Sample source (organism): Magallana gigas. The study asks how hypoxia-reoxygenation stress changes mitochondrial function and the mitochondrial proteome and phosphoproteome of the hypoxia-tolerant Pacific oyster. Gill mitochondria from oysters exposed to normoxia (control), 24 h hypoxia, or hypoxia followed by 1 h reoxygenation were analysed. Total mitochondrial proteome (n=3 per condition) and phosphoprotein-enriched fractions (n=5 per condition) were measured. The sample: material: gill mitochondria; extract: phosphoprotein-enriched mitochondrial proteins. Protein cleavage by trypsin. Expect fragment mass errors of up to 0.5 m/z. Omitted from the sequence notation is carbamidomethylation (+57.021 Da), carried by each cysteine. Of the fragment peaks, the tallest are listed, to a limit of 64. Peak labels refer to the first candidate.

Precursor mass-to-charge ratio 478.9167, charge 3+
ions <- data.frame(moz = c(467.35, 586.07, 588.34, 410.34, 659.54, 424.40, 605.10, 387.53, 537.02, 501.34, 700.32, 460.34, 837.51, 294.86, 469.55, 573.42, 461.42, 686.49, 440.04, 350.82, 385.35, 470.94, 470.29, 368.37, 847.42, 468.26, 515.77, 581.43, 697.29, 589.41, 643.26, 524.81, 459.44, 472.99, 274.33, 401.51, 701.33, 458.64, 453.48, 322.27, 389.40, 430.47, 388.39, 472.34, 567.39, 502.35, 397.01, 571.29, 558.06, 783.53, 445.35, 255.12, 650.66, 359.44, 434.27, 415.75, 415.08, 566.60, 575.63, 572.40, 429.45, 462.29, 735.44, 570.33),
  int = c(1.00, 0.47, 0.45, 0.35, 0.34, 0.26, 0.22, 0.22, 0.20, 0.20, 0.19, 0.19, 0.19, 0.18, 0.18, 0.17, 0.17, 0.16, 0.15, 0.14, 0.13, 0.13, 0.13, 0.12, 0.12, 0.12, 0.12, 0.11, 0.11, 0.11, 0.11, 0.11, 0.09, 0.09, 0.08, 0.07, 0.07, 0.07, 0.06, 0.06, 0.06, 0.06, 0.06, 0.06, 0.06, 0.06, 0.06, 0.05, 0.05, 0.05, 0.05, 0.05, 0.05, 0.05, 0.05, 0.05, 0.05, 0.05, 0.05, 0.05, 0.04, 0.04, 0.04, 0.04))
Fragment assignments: {"y2": 274.33, "y4": 501.34, "y5": 588.34, "y5²⁺": 294.86, "y6": 735.44, "y6²⁺": 368.37, "b6": 643.26, "b6²⁺": 322.27, "b7": 700.32, "b7²⁺": 350.82, "b8": 847.42, "b8²⁺": 424.40, "b10²⁺": 524.81, "b11²⁺": 581.43, "b12²⁺": 659.54, "y5-H2O": 570.33, "b10-H2O²⁺": 515.77, "precursor-H2O³⁺": 472.99, "y4+i": 502.35, "y5+i": 589.41, "b7+i": 701.33}
Assignment: KGVDNEGFSNIRV (99%)
Formula: C61H99N19O21; Monoisotopic mass: 1433.7263 Da; Precursor mass error: +1.4 ppm; Order taken from the database: K1-E6